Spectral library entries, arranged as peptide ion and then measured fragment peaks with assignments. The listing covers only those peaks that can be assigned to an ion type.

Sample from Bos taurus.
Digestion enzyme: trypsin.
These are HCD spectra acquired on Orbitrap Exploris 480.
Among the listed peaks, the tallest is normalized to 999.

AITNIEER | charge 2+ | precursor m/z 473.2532
112.087	21	imm. R-NH3
157.133	990	a2
158.092	36	y1-NH3
175.119	130	y1
185.128	242	b2
187.144	37	IT-CO internal
197.129	20	IT-H2O internal
215.139	69	IT internal
216.098	78	TN internal
228.134	46	NI internal
243.134	18	IE internal
268.165	23	b3-H2O
286.176	16	b3
357.176	52	NIE internal
486.218	15	NIEE internal
496.276	15	b5-NH3
743.366	28	y6-H2O
744.353	214	y6-NH3
761.378	999	y6
857.434	29	y7-NH3
874.461	27	y7
How sure: high

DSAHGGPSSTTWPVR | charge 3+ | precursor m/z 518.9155
110.071	324	imm. H
159.092	592	imm. W
175.119	316	y1
186.123	106	y3^2+
270.649	94	y4-NH3^2+
274.104	163	b3
354.213	128	y3-NH3
371.240	999	y3
411.161	135	b4
468.181	104	b5
525.205	280	b6
557.319	635	y4
658.367	404	y5
691.278	159	b8-H2O
709.290	143	b8
759.419	112	y6
778.311	153	b9-H2O
879.358	92	b10-H2O
980.407	97	b11-H2O
How sure: very high

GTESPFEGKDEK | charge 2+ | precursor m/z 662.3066
120.081	141	imm. F
129.102	999	y1-H2O
130.086	233	y1-NH3
131.081	205	a2
141.066	284	b2-H2O
147.113	707	y1
159.076	303	b2
258.144	356	y2-H2O
270.108	337	b3-H2O
276.155	256	y2
288.118	104	b3
357.140	89	b4-H2O
475.234	299	y8^2+
518.750	147	y9^2+
576.298	270	y5
653.294	97	parent-H2O^2+
674.315	125	PFEGKD internal
705.340	201	y6
852.408	239	y7
949.461	912	y8
1036.494	365	y9
1048.457	89	b10
1165.537	123	y10
How sure: very high

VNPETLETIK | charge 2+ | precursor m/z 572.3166
129.102	335	y1-H2O
130.086	118	y1-NH3
147.113	300	y1
186.123	147	a2
197.092	260	b2-NH3
214.118	357	b2
260.197	70	y2
328.150	123	PET internal
361.244	133	y3
456.755	166	y8-H2O^2+
465.760	844	y8^2+
490.287	143	y4
570.277	133	PETLE internal
603.372	122	y5
671.325	155	PETLET internal
704.419	562	y6
815.451	187	y7-H2O
833.461	404	y7
930.514	999	y8
How sure: very high

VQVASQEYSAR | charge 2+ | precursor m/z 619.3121
136.076	39	imm. Y
175.119	124	y1
200.139	111	a2
211.108	230	b2-NH3
228.134	799	b2
240.134	43	VAS-H2O internal
258.144	39	VAS internal
327.203	149	b3
333.188	42	y3
496.251	115	y4
560.772	101	y10-H2O^2+
625.295	97	y5
753.353	114	y6
840.385	408	y7
911.422	773	y8
1010.490	999	y9
1121.522	97	y10-NH3
How sure: very high